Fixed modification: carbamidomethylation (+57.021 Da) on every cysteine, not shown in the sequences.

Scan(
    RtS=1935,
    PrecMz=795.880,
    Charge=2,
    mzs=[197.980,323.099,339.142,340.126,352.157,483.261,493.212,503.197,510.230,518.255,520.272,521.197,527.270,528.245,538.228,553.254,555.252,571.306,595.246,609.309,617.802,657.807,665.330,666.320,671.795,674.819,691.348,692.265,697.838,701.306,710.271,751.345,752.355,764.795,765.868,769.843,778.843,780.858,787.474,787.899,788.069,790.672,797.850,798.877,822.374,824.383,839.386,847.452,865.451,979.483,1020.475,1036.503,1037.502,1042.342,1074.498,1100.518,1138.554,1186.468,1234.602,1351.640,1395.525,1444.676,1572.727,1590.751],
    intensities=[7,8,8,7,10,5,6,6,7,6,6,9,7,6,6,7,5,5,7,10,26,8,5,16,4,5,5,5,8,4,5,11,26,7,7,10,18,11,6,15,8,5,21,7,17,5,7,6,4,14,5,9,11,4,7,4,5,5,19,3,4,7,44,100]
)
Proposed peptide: QNNPTGNLSFNEQK [near certain, 99%]
Modified residues: none
Molecular formula: C66H103N21O25
Theoretical neutral mass: 1589.7434 Da
Explained intensity: 46%
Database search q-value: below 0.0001
Observed mass: 1589.745 Da
Order not shown by the fragments: Q1-N2, P4-T5, N11-K14
Matched peaks:
339.142: b3-H2O
340.126: b3-NH3
518.255: y4
538.228: b5-NH3
555.252: b5
595.246: b6-NH3
617.802: y11^2+
665.330: y5
666.320: y12-NH3^2+
674.819: y12^2+
752.355: y6
822.374: b8-NH3
839.386: b8
865.451: y7
979.483: y8
1036.503: y9
1037.502: y9 13C
1234.602: y11
1444.676: y13-H2O
1590.751: parent

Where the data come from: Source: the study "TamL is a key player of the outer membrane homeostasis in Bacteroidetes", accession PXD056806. The sample was obtained from Flavobacterium johnsoniae. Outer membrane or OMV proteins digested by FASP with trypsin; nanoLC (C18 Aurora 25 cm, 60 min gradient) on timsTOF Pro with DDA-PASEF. Experimental condition: medium: CYE medium. Proteolytic enzyme: trypsin. Measured on timsTOF Pro.